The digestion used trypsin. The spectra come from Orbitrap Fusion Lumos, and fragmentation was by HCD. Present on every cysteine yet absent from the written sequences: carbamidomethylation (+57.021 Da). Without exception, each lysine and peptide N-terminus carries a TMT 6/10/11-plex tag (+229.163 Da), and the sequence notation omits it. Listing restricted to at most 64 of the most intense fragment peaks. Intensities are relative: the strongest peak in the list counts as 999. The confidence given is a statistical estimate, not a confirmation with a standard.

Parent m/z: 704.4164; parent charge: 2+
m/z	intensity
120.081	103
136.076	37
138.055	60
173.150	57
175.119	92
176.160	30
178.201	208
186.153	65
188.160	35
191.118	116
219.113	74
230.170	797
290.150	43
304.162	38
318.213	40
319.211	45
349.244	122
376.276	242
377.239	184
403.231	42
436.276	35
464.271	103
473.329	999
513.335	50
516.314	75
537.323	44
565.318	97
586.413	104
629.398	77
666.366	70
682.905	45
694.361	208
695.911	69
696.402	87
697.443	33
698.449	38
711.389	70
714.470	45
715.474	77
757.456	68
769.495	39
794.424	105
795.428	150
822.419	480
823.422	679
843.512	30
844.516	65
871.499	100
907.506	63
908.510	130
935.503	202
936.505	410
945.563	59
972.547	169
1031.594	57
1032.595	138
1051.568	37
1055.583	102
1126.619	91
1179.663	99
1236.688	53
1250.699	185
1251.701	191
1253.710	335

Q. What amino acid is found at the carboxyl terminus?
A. Lysine, symbol K.

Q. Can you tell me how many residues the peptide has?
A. 8 residues.

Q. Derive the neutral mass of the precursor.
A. The m/z less the proton mass (1.00728), all multiplied by 2, is 1406.818 Da.

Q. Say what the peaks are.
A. 473.329 (y2+) | 230.170 (whole tag) | 822.419 (b5+) | 376.276 (y1+) | 694.361 (b4+) | 935.503 (b6+) | 377.239 (b1+) | 349.244 (a1+) | 794.424 (a5+) | 586.413 (y3+) | 464.271 (b2+) | 120.081 (imm F) | 565.318 (b3+) | 666.366 (a4+) | 907.506 (a6+) | 1031.594 (y7+) | 714.470 (y4+) | 537.323 (a3+) | 436.276 (a2+) | 697.443 (y4-NH3+) | 843.512 (y5+)

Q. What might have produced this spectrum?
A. {"FSTEQLPK": "confident"}